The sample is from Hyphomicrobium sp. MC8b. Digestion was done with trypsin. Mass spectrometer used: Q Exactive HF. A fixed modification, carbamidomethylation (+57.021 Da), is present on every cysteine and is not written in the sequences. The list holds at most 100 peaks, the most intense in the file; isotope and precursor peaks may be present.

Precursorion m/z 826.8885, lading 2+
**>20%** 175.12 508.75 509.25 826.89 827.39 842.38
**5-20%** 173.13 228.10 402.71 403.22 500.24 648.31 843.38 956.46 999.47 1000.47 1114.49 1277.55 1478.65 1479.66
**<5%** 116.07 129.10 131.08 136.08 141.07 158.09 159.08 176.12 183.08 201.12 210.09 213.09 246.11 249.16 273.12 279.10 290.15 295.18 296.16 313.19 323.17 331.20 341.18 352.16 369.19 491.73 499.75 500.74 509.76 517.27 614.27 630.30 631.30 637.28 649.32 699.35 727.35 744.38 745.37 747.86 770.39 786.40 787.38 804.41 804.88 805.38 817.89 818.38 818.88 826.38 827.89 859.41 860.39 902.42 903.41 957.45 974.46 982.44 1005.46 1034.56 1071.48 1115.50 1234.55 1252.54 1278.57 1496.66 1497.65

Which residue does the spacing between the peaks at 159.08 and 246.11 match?
For a gap of 87.03, the match is serine (S), with residue mass 87.03.

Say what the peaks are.
131.08  a2
136.08  imm(Y)
141.07  b2-H2O
158.09  y1-NH3
159.08  b2
173.13  int. SI-CO
175.12  y1
176.12  y1 13C
201.12  int. SI
213.09  int. DP
228.10  b3-H2O
246.11  b3
273.12  y2-NH3
279.10  int. YD
290.15  y2
341.18  b4-H2O
369.19  int. PDR
499.75  y8-H2O^2
508.75  y8^2
509.25  y8^2 13C
509.76  y8^2 13C2
517.27  y4
614.27  int. PDRMN
630.30  y5-H2O
631.30  y5-H2O 13C
637.28  b6
648.31  y5
649.32  y5 13C
727.35  int. PDRMNL
747.86  y12^2
786.40  y6-H2O
787.38  y6-NH3
804.41  y6
817.89  precursor-H2O^2
818.38  precursor-H2O^2 13C
818.88  precursor-H2O^2 13C2
826.89  precursor^2
827.39  precursor^2 13C
827.89  precursor^2 13C2
902.42  y7-NH3
999.47  y8-NH3
1000.47  y8-NH3 13C
1005.46  b9
1114.49  y9-NH3
1115.50  y9-NH3 13C
1277.55  y10-NH3
1278.57  y10-NH3 13C
1478.65  b13
1479.66  b13 13C

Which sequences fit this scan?
GTSIYDPDRMNLDR
Assignment confidence: 99%
Next best: none found

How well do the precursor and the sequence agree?
m/z (calc) = 826.8885; error = 0.0 ppm.

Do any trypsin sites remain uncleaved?
1, after R9.

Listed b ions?
b2, b3, b6, b9 and b13.

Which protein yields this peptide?
Outer membrane protein assembly factor BamA (bamA, N0B5K9, Hyphomicrobium denitrificans), residues 223 to 236.